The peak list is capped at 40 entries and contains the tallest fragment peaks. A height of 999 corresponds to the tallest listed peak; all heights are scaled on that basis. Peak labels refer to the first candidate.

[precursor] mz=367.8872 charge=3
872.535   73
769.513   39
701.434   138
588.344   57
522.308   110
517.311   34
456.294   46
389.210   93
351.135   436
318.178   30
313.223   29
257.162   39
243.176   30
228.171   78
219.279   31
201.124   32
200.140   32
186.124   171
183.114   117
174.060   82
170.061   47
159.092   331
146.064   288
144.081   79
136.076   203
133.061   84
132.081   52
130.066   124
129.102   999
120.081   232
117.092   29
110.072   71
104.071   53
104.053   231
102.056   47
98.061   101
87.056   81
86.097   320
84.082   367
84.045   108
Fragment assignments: 133.061 (y1) | 318.178 (y3) | 389.210 (y4) | 517.311 (y5) | 588.344 (y6) | 701.434 (y7) | 174.060 (b1) | 456.294 (y9-NH3++) | 146.064 (a1) | 257.162 (internal-KAG) | 313.223 (internal-KLA) | 84.082 (imm K-NH3) | 86.097 (imm L/I) | 87.056 (imm N) | 104.053 (imm M)
Call: [Acetyl]-MVKLAKAGKN
Estimated probability: 99%
Chemical formula: C48H88N14O13S; Calculated mass: 1100.6376 Da; Intensity explained: 35%; Bonds covered: 7 of 9; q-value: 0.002; Organism: Homo sapiens; Neutral mass: 1100.640 Da; Order taken from the database: V2-K3, G8-K9

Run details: Sample source (organism): Homo sapiens. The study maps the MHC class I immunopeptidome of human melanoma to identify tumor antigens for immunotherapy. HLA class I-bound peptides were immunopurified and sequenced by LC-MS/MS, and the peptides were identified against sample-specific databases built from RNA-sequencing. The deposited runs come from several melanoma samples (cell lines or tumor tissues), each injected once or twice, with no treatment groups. Sample details: extract: MHC class I immunoprecipitated peptides. Enzyme: none (no digestion step). Instrument of acquisition: orbitrap.